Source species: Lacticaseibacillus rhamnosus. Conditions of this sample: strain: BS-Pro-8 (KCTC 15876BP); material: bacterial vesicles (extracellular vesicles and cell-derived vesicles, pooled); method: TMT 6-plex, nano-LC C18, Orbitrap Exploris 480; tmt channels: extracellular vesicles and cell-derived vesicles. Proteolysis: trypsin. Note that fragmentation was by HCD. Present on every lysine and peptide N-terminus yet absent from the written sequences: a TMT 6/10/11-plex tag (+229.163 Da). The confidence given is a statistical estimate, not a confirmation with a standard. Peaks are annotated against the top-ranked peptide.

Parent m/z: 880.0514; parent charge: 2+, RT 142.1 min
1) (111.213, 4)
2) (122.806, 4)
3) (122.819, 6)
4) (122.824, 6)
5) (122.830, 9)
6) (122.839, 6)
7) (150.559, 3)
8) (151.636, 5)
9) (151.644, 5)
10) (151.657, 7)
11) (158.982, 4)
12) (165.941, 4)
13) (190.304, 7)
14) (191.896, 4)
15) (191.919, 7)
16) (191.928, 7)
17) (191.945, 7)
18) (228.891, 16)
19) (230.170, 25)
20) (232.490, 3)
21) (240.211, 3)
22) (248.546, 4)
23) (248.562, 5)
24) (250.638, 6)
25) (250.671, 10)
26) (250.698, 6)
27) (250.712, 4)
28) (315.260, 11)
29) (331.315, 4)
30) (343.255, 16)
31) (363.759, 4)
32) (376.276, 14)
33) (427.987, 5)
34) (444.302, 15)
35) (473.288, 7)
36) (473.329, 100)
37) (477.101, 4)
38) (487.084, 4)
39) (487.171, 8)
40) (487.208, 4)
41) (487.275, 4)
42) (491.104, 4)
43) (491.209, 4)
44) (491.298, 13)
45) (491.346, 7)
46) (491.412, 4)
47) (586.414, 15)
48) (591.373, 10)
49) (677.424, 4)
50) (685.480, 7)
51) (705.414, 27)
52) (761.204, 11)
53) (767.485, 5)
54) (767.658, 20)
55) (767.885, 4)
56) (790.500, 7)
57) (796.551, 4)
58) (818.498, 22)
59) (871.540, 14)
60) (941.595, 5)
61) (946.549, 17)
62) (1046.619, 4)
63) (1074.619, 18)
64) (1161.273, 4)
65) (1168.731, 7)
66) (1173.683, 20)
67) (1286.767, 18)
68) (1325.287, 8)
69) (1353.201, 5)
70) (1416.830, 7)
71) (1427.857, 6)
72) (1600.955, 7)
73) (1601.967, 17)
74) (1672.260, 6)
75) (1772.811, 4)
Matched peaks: 376.276 -> y1 +K, 473.329 -> y2 +P, 586.414 -> y3 +L, 685.480 -> y4 +V, 941.595 -> y6 +QQ, 1168.731 -> y8 +NI, 1416.830 -> y10 +TF, 343.255 -> b1 +I, 444.302 -> b2 +T, 591.373 -> b3 +F, 705.414 -> b4 +N, 818.498 -> b5 +I, 946.549 -> b6 +Q, 1074.619 -> b7 +Q, 1173.683 -> b8 +V, 1286.767 -> b9 +L, 315.260 -> a1, 790.500 -> a5, 1046.619 -> a7, 871.540 -> prec-NH3²⁺, 230.170 -> tag ion
ID: ITFNIQQVLPK (confidence 0.99)
Chemical formula: C77[13C]8H141N17[15N]2O20
Intensity explained: 53%
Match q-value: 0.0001
Observed mass: 1758.088 Da
Order not shown by the fragments: none